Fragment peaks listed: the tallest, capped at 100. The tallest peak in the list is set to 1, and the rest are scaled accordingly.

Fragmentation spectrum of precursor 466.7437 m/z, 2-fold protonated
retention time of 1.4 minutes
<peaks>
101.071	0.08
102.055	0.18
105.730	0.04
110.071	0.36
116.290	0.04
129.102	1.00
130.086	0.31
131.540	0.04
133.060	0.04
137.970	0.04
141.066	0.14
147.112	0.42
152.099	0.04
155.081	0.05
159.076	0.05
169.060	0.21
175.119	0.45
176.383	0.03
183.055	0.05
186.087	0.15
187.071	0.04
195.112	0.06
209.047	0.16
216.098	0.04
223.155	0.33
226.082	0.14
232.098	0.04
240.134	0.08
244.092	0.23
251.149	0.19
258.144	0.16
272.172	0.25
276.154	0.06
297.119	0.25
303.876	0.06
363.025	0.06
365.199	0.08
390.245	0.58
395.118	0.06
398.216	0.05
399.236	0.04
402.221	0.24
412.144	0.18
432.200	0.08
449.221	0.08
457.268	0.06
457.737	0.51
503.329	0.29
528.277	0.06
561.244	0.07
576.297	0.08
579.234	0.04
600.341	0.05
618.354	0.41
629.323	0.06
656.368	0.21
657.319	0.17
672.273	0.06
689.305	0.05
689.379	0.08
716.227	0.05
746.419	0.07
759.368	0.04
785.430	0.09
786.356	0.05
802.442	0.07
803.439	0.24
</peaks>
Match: EGQDISKR
Match probability: 0.99
Molecular formula: C37H65N13O15
Precursor mass error: +0.6 ppm
Intensity explained: 40%
Cleavages seen: 6 of 7
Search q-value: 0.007
Source protein: Titin (TTN, Q8WZ42)
Species: Homo sapiens
Precursor neutral mass: 931.473 Da
Order taken from the database: S6-K7
Identified fragments: 101.07 (imm. Q); 102.06 (a1+); 159.08 (a2+); 169.06 (b2-H2O+); 175.12 (y1+); 187.07 (b2+); 297.12 (b3-H2O+); 365.20 (y6-NH3++); 390.25 (y3+); 402.22 (y7++); 412.14 (b4-H2O+); 457.74 (parent-H2O++); 503.33 (y4+); 600.34 (y5-H2O+); 618.35 (y5+); 746.42 (y6+); 785.43 (y7-H2O+); 803.44 (y7+)

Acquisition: The sample was taken from Homo sapiens. Deep label-free proteomics of cardiac biopsies taken during mitral valve surgery from patients with mitral valve regurgitation and dilated left atrium but no atrial fibrillation, comparing right atrium, left atrium and left ventricle. These runs cover only right atrial biopsies from three individuals, each pre-fractionated into 12 high-pH fractions. Cleavage enzyme: trypsin. Fragmentation: HCD; instrument: Q Exactive.